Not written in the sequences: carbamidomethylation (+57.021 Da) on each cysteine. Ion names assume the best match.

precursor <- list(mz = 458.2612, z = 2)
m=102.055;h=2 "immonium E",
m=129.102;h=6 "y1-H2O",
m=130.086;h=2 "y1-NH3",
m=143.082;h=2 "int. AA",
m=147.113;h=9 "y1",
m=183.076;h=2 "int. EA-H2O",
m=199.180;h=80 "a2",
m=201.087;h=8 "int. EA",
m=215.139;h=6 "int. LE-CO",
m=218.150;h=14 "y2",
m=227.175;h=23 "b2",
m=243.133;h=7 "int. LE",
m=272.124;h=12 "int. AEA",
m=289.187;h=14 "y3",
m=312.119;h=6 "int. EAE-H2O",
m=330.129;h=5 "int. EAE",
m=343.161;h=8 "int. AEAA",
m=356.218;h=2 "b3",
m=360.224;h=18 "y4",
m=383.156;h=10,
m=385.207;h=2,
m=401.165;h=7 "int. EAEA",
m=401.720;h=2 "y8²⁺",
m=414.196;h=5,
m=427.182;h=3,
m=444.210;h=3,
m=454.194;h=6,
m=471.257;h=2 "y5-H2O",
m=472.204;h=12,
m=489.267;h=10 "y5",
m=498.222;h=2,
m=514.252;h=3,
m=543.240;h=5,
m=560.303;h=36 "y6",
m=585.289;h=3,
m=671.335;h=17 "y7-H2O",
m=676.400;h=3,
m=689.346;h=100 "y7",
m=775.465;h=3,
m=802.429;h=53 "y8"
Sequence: ILEAEAAAK
Reliability: secure
Alternative assignments: none
PTMs: none
Formula: C40H70N10O14
Monoisotopic mass: 914.5073 Da
Error: +0.6 ppm
Share of listed intensity explained: 88%
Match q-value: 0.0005
From protein: Cytochrome b-c1 complex subunit 7, mitochondrial (QCR7, P00128)
Species: Saccharomyces cerevisiae
Specificity: one end was not made by the enzyme

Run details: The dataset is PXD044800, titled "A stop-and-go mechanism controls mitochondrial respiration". The origin of the sample is Saccharomyces cerevisiae. The sample: material: mitochondria. Cleaved with trypsin. MS/MS acquired on Orbitrap Exploris 480.